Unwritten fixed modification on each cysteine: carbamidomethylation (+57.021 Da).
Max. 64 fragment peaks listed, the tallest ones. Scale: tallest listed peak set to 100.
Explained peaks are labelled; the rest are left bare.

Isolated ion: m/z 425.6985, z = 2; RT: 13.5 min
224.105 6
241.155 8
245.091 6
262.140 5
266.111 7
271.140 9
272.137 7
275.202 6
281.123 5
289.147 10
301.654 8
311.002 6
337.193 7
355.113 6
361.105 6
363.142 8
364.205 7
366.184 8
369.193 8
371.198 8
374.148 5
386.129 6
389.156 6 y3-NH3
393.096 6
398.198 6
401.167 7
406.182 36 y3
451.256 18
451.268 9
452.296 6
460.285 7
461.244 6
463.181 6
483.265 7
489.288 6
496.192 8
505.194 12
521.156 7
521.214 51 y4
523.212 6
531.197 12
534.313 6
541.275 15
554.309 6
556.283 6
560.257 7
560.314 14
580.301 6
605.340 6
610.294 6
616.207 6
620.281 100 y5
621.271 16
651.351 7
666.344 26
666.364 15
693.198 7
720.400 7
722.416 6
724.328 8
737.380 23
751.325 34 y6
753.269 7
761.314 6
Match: VMVDCAR (confidence 98%)
Modifications: only the fixed ones | Formula: C33H59N11O11S2 | Theoretical neutral mass: 849.3837 Da | Precursor mass error: -1.5 ppm | Bond coverage: 4 of 6 | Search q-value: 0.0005 | Protein: Citrate lyase beta subunit (CCNA_03094, A0A0H3CAR4) | Protein positions: 331-337 | Measured neutral mass: 849.382 Da | Order not shown by the fragments: C5-R7

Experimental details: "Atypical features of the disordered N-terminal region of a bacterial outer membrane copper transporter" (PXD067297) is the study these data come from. The sample originates from Caulobacter vibrioides NA1000. Digestion: trypsin. The mass spectrometer used for acquisition was timsTOF Pro.